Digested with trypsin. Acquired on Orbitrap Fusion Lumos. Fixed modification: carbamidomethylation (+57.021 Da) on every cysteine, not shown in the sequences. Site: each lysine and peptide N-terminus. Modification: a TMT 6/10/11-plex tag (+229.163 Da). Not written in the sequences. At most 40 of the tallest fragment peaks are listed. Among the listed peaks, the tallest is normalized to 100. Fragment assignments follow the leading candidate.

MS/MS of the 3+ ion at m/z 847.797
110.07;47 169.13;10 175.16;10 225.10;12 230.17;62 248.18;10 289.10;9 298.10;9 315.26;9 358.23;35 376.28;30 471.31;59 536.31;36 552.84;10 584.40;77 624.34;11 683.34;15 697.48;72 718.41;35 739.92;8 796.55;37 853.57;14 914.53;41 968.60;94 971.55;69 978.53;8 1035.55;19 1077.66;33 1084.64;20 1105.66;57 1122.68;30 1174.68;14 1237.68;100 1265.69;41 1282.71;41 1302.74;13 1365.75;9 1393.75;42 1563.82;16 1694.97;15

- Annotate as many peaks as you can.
  m/z 110.07: H immonium
m/z 230.17: cleaved tag
m/z 289.10: internal-CQ
m/z 298.10: internal-HC
m/z 358.23: b1
m/z 376.28: y1
m/z 471.31: b2
m/z 536.31: y2
m/z 584.40: b3
m/z 624.34: b9-H2O²⁺
m/z 683.34: y3
m/z 697.48: b4
m/z 718.41: y4-CH4SO
m/z 796.55: b5
m/z 853.57: b6
m/z 914.53: y6-CH4SO
m/z 968.60: b7
m/z 971.55: y7-CH4SO
m/z 978.53: y6
m/z 1035.55: y7
m/z 1077.66: a8
m/z 1084.64: y8-CH4SO
m/z 1105.66: b8
m/z 1237.68: a9
m/z 1265.69: b9
m/z 1365.75: a10
m/z 1393.75: b10

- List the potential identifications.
  QLILVGDHCQLGPVVM(ox)CK 0.99

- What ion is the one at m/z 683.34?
  The ion observed at m/z 683.34 is y3. It represents the last 3 residues (MCK), charge 1+.